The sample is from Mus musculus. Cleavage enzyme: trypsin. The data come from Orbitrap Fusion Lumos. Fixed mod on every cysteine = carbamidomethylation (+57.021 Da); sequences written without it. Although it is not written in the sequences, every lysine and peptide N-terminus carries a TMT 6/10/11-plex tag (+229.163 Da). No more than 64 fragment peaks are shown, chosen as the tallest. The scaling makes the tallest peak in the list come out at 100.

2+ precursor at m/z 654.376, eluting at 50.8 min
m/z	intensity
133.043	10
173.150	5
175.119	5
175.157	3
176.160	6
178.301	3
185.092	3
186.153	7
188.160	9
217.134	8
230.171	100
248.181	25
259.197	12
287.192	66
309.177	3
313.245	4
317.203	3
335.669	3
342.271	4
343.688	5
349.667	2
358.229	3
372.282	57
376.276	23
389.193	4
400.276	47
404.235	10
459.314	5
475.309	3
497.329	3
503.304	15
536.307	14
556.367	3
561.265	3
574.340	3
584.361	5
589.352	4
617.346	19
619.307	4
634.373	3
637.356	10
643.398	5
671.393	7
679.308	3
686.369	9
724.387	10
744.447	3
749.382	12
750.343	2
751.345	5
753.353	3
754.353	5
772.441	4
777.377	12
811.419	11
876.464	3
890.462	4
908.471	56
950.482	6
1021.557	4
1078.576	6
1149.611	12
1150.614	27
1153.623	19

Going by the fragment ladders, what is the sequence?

Precursor record: m/z 654.376 | charge 2+ | neutral mass 1306.737 Da.

Take water plus a proton (19.018) as the start and read the y series from the C-terminus:
y1 376.276: +357.258 = K(+229.16)
y2 536.307: +160.031 = C(+57.02)
y3 637.356: +101.049 = T
y4 724.387: +87.031 = S
y5 811.419: +87.032 = S
y6 908.471: +97.052 = P
y7 1021.557: +113.086 = L/I
What is left from the last y ion to MH+: 286.19 = G with the terminal +229.16

b series | from N-terminus | start H+ (1.007):
b1 287.192: +286.185 = G with the terminal +229.16
b2 400.276: +113.084 = L/I
b3 497.329: +97.053 = P
b4 584.361: +87.032 = S
b5 671.393: +87.032 = S
b6 772.441: +101.048 = T
Beyond the last b ion, up to the whole peptide (MH+, less water): 517.29 = a gap (could be C(+57.02) + K(+229.16), in either order)

The matched sequence, GLPSSTCK, has a theoretical mass of 1306.732 Da. The masses do not tell L from I, so that choice is not read from the ladders.

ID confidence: high, 99%
Ions assigned: 133.043 (C(cam) immonium) | 185.092 (int. PS) | 230.171 (intact tag) | 259.197 (a1) | 287.192 (b1) | 372.282 (a2) | 376.276 (y1) | 400.276 (b2) | 497.329 (b3) | 536.307 (y2) | 556.367 (a4) | 584.361 (b4) | 637.356 (y3) | 643.398 (a5) | 671.393 (b5) | 724.387 (y4) | 744.447 (a6) | 772.441 (b6) | 811.419 (y5) | 890.462 (y6-H2O) | 908.471 (y6) | 1021.557 (y7)